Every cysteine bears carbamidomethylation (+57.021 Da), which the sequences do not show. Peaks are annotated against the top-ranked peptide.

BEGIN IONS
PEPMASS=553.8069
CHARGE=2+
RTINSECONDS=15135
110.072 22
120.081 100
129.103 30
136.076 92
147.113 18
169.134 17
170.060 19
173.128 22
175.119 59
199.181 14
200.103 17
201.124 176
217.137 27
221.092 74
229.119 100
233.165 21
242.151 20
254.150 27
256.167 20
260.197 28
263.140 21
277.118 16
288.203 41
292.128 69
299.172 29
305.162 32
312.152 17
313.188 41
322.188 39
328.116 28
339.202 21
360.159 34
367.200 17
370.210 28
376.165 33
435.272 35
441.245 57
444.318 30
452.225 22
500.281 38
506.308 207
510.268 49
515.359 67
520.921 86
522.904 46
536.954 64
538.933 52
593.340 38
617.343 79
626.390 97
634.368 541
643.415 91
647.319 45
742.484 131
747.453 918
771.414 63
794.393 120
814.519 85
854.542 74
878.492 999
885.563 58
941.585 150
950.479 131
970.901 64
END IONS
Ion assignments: 175.12 y1 +R | 322.19 y2 +F | 435.27 y3 +L | 506.31 y4 +A | 634.37 y5 +Q | 747.45 y6 +L | 878.49 y7 +M | 229.12 b2 +DL | 360.16 b3 +M | 305.16 y2-NH3 | 617.34 y5-NH3 | 201.12 a2 | 200.10 internal QA | 242.15 internal LQ | 313.19 internal LQA | 120.08 imm F
Top candidate: DLMLQALFR, 0.99
Mods: none; Molecular formula: C50H83N13O13S; Mass error: +3.5 ppm; Bonds covered: 7 of 8; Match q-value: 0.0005; Observed mass: 1105.599 Da

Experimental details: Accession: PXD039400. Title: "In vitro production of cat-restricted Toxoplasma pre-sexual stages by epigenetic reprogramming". Species listed for the study: Homo sapiens and Toxoplasma gondii RH. Recorded for this sample: strain: RH AP2XII-1 mAID / AP2XI-2 mAID; material: infected human foreskin fibroblast cells; genotype: AP2XII-1 and AP2XI-2 conditional double knockdown (auxin-inducible degron); treatment: indole-3-acetic acid (AP2 depletion); time: 48 h; medium: DMEM with 10% fetal bovine serum. Peptides were produced with trypsin as the protease. Instrument for these spectra: Q Exactive HF.